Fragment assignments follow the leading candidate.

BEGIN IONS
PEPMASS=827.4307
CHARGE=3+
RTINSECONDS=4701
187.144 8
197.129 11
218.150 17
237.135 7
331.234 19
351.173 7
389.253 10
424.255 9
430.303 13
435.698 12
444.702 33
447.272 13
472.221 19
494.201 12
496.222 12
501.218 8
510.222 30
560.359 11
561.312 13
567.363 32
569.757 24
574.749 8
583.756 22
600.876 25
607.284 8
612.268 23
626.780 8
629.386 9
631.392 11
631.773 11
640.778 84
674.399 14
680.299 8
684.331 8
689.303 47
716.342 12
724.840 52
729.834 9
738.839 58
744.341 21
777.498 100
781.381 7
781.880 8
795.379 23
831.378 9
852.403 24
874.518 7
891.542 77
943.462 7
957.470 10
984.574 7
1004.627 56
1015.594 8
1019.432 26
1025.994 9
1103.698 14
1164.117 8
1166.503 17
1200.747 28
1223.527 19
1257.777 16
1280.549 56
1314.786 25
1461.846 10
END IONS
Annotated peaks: [(197.129, "int(PV)"), (218.150, "y2"), (237.135, "int(HV)"), (331.234, "y3"), (389.253, "y7(2+)"), (424.255, "int(PVLN)"), (430.303, "y4"), (435.698, "b9-18(2+)"), (444.702, "b9(2+)"), (447.272, "int(PIHV)"), (494.201, "b5"), (501.218, "b10-18(2+)"), (510.222, "b10(2+)"), (560.359, "int(PIHVL)"), (567.363, "y5"), (574.749, "b11-18(2+)"), (583.756, "b11(2+)"), (600.876, "y11(2+)"), (607.284, "b6"), (612.268, "b12(2+)"), (629.386, "y12(2+)"), (631.392, "int(PIHVLA)"), (631.773, "b13-18(2+)"), (640.778, "b13(2+)"), (680.299, "b14-18(2+)"), (689.303, "b14(2+)"), (729.834, "b15-18(2+)"), (738.839, "b15(2+)"), (744.341, "b7"), (777.498, "y7"), (795.379, "b16(2+)"), (831.378, "b8"), (852.403, "b17(2+)"), (874.518, "y8-17"), (891.542, "y8"), (957.470, "b19(2+)"), (1004.627, "y9"), (1019.432, "b10"), (1025.994, "b20(2+)"), (1103.698, "y10"), (1166.503, "b11"), (1200.747, "y11"), (1223.527, "b12"), (1257.777, "y12"), (1280.549, "b13"), (1314.786, "y13"), (1461.846, "y14")]
Peptide call: GPSHDLHSGMFGGPVLNPIHVLAK
P(correct): 99%
Competing matches: none close
PTMs: none; Chemical formula: C112H174N32O30S; Precursor mass error: -3.7 ppm; Cleavages seen: 17 of 23; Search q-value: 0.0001; Precursor neutral mass: 2479.270 Da; Order not shown by the fragments: G1-D5, P18-I19, A23-K24

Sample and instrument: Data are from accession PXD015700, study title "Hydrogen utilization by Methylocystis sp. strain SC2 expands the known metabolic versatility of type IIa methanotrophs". Sample source (organism): Methylocystis hydrogenophila. The sample: strain: SC2; material: cells. The proteins had been digested by trypsin. These spectra were measured on Q Exactive.